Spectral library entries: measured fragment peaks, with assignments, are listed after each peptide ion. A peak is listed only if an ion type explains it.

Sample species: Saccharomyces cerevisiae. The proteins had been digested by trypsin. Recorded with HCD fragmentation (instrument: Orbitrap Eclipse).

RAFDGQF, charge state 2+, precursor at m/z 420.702
166.0853, 63 (y(1)+)
277.1169, 41 (y(2)-NH3+)
347.2183, 11 (a(3)+)
375.2114, 24 (b(3)+)
490.2389, 100 (b(4)+)
529.2532, 12 (b(5)-H2O+)
547.2617, 80 (b(5)+)
647.3237, 50 (a(6)+)
675.3196, 55 (b(6)+)
Confidence: strong, 95%